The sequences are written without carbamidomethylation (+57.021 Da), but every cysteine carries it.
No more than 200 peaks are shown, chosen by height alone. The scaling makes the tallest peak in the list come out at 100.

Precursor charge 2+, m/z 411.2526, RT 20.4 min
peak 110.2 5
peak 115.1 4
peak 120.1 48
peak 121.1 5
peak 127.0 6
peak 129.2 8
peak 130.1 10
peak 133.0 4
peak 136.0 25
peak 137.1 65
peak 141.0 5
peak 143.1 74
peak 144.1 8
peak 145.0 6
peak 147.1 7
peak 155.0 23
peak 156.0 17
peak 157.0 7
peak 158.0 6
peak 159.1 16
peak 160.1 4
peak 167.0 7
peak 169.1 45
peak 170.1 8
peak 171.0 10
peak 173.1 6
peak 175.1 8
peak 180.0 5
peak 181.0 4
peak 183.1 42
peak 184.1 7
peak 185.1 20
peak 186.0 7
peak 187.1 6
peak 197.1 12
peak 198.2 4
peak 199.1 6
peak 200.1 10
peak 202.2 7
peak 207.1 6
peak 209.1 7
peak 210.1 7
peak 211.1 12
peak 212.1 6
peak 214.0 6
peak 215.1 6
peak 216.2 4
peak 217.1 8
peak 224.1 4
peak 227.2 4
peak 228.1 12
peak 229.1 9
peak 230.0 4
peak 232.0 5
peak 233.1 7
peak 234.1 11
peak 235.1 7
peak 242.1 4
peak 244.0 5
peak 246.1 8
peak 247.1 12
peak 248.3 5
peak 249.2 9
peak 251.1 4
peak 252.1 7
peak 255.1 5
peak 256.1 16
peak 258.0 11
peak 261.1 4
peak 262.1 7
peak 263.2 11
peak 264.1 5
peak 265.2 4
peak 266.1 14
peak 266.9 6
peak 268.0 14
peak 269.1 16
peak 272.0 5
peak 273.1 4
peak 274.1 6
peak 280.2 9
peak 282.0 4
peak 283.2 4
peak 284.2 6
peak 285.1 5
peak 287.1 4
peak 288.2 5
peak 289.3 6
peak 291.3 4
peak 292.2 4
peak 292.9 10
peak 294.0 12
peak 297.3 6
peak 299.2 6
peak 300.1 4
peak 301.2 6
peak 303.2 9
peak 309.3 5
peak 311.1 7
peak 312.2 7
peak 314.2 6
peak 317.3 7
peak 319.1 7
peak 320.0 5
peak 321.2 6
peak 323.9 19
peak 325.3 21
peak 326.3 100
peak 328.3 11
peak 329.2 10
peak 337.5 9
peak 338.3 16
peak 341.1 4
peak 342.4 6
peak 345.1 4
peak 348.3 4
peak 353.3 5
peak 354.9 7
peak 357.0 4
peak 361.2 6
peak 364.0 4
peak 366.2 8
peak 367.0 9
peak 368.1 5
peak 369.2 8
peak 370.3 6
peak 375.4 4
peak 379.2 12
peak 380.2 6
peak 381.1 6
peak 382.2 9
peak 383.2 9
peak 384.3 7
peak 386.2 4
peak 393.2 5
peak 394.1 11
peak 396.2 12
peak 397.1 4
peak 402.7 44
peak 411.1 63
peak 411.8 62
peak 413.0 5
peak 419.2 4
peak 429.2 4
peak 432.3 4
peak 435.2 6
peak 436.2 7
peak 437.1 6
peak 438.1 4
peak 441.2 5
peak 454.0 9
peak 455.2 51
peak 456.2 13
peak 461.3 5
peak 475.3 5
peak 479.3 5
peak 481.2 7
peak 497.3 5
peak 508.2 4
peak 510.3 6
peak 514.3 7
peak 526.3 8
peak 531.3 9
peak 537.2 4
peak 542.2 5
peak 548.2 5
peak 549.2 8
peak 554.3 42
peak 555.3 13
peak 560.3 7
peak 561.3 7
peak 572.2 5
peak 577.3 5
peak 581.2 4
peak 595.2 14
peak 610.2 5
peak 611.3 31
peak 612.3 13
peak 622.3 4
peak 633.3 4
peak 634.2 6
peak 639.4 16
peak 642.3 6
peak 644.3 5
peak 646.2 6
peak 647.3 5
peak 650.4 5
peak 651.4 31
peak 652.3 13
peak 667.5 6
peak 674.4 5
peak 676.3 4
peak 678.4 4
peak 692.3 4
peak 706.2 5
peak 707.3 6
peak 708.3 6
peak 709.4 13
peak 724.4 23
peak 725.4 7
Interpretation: LPTQNLK(+8)
Chance of being right: 75%
Competing matches: something unlisted, probability 25%
Measured neutral mass: 820.491 Da
Annotation:
137.1: y1-H2O
155.0: y1
183.1: a2
211.1: b2
268.0: y2
294.0: b3-H2O
382.2: y3
554.3: b5
555.3: b5 isotope
611.3: y5
612.3: y5 isotope

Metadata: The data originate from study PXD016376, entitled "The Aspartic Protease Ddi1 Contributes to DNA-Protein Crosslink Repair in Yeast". Sample from Saccharomyces cerevisiae. Conditions of this sample: material: chromatin fraction. Enzyme used for proteolysis: trypsin. The peptide ions were fragmented by HCD; the mass spectrometer was Orbitrap Fusion. Fragment m/z values are accurate only to about 0.5.